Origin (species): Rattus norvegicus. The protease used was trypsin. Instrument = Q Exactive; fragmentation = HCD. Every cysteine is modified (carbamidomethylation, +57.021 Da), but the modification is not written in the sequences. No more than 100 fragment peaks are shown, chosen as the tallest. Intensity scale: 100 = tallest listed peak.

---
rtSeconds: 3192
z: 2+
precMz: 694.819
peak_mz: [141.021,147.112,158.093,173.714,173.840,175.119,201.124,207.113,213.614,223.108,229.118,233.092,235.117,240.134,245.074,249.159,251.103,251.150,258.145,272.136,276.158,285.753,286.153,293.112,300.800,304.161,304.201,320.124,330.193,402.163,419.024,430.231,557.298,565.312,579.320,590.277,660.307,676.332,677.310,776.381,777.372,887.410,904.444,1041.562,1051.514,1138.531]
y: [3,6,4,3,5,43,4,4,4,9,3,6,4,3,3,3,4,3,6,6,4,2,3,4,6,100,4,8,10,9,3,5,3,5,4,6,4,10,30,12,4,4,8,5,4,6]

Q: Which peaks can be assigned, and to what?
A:
y1 +K 147.112
y2 +E 276.158
y5 +GEQ 590.277
y6 +S 677.310
y7 +V 776.381
y8 +Q 904.444
y9 +F 1051.514
y10 +S 1138.531
b2 +YS 251.103
y2-H2O 258.145
y8-NH3 887.410
b2-H2O 233.092
b3-H2O 320.124
a2 223.108
SGEQ internal 402.163

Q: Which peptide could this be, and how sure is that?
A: YSSFQVSGEQEK
Posterior probability: 99%

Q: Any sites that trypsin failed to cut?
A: Missed sites: 0.